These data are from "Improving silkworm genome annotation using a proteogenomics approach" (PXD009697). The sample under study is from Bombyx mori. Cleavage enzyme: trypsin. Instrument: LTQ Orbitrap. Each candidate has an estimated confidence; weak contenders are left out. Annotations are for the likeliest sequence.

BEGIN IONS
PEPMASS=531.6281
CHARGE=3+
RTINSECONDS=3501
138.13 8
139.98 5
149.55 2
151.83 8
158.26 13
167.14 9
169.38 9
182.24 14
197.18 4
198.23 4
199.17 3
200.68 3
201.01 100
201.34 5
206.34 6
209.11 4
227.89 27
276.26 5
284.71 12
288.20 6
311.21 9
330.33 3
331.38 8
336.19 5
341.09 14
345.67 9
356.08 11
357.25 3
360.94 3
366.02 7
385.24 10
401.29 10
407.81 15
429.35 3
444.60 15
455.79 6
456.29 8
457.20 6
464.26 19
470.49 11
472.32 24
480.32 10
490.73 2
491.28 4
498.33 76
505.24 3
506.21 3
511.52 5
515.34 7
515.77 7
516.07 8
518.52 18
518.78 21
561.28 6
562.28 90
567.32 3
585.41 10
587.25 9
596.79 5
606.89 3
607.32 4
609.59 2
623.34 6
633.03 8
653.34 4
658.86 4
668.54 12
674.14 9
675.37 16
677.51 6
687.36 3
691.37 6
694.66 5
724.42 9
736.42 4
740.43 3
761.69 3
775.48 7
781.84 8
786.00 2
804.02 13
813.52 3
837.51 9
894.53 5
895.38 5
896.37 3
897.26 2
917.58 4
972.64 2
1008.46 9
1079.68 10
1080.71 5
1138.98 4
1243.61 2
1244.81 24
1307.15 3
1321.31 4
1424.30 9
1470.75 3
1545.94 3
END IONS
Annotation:
288.20,y2
336.19,a3
401.29,y3
455.79,y8 2+
472.32,y4
585.41,y5
658.86,y12 2+
813.52,y7
895.38,b8
1008.46,b9
ID: LYSGDFPDILALLR, probability 90%
Modified residues: none; Mass error: +0.9 ppm; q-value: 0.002; Cleavage: one end was not made by the enzyme